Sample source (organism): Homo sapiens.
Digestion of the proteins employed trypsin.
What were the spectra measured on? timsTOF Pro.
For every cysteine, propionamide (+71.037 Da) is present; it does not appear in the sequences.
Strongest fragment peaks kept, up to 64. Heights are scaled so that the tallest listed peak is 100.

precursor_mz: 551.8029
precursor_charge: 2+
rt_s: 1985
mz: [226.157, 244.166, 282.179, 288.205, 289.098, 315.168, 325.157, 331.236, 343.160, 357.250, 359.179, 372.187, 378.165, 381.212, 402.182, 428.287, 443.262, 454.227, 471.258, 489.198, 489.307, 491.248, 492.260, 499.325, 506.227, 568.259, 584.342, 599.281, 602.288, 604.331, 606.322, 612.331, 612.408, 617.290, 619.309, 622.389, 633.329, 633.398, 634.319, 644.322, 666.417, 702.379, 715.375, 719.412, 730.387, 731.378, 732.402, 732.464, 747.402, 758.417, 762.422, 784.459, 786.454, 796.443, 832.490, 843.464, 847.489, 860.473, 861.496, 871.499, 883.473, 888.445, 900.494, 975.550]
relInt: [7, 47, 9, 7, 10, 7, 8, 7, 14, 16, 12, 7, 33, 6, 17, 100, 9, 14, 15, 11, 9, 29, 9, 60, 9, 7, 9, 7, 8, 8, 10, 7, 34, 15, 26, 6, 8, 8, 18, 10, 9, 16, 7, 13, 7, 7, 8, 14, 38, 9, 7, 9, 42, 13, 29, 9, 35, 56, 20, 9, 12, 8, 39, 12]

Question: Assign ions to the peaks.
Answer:
y(3)+	331.236
y(4)+	428.287
y(5)+	499.325
y(6)+	612.408
y(7)+	786.454
y(8)+	900.494
y(8)-NH3+	883.473
int NCL	402.182

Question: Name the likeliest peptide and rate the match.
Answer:
  TTNCLAPLAK	firm, 99%

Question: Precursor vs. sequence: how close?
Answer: Computed m/z 551.7999, giving +5.5 ppm error.

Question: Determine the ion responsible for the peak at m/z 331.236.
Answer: It is y(3)+ at m/z 331.236: the last 3 residues (LAK), charge 1+.

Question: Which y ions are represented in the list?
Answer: y3, y4, y5, y6, y7 and y8.

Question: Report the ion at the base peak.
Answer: The ion y(4)+ accounts for m/z 428.287: the last 4 residues (PLAK), charge 1+.